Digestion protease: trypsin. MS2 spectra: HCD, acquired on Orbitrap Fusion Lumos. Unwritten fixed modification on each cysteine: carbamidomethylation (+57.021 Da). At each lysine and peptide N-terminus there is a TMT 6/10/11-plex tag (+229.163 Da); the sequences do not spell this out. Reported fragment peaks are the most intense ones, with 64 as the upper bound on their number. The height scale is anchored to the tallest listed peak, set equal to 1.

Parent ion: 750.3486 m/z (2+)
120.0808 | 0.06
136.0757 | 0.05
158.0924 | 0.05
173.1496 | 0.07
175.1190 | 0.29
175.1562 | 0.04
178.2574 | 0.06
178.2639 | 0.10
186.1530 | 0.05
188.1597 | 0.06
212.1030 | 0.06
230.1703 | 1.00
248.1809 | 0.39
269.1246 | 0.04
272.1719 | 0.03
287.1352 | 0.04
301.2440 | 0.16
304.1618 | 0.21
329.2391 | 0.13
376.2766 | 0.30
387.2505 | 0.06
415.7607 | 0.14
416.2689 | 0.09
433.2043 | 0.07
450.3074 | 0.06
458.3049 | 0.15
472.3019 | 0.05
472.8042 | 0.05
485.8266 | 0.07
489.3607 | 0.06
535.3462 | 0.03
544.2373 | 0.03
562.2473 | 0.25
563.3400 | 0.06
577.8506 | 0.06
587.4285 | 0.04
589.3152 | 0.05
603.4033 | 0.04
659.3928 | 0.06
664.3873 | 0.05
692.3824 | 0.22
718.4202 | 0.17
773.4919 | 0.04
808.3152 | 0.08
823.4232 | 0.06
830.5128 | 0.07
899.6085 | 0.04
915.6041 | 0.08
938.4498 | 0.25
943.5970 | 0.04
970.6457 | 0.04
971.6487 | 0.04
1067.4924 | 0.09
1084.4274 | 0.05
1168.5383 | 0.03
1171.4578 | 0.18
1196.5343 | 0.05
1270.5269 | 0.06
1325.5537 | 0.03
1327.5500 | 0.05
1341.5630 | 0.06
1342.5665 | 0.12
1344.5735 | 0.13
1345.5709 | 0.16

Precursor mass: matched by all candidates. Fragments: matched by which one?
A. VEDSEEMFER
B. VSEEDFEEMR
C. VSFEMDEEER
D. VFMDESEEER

C. Matched b and y ions by option: 6 for A, 6 for B, 15 for C and 10 for D.

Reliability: near certain, 99%
Annotation: immonium F 120.0808; y1-NH3 158.0924; y1 175.1190; cleaved tag 230.1703; y2-NH3 287.1352; a1 301.2440; y2 304.1618; b1 329.2391; b2 416.2689; y3 433.2043; a3 535.3462; y4-H2O 544.2373; y4 562.2473; b3 563.3400; a4 664.3873; b4 692.3824; y6 808.3152; b5 823.4232; b6 938.4498; b7 1067.4924; y8 1084.4274; a8 1168.5383; y9 1171.4578; b8 1196.5343
Further peaks fit a co-eluting peptide: KGEGLPNFDNNNIK, 3+, precursor 749.76. Ions: y1 376.2766; y2 489.3607; y3 603.4033; b3 773.4919; b4 830.5128; b5 943.5970